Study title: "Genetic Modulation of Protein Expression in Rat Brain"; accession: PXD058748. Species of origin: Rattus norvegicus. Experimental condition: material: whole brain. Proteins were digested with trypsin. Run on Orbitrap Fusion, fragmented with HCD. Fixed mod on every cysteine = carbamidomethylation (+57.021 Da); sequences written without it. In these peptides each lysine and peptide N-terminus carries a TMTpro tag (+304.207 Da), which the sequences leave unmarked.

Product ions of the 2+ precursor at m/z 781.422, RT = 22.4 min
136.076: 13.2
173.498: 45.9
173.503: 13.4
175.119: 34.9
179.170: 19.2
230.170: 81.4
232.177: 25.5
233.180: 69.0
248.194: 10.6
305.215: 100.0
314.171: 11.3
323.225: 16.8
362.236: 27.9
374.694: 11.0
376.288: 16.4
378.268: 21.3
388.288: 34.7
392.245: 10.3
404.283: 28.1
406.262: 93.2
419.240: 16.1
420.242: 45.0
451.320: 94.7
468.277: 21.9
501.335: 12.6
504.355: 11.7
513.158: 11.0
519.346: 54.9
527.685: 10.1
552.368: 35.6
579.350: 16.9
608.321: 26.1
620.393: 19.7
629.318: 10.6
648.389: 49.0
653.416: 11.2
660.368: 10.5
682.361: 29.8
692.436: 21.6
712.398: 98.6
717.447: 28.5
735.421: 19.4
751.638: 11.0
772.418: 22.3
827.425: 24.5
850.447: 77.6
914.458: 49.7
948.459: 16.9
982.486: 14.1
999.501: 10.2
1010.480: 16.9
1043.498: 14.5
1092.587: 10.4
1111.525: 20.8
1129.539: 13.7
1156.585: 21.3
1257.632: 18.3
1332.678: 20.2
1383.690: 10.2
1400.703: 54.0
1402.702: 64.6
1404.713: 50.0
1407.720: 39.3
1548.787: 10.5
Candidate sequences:
* TLESDCTK (confident)
Molecular formula: C53[13C]14H114N12[15N]4O23S
Share of listed intensity explained: 45%
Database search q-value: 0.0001
From protein: Conserved oligomeric Golgi complex subunit 4 (Cog4, A6IZ72)
Taxon: Rattus norvegicus
Precursor neutral mass: 1560.829 Da
Residues whose order the peaks leave open: none
Annotated peaks:
whole tag	305.22
a1	378.27
b1	406.26
y1	451.32
b2-H2O	501.34
b2	519.35
y2	552.37
a3	620.39
b3	648.39
y3	712.40
b4	735.42
p-H2O++	772.42
y4	827.43
b5	850.45
y5	914.46
a6	982.49
b6	1010.48
y6	1043.50
b7	1111.53
y7	1156.59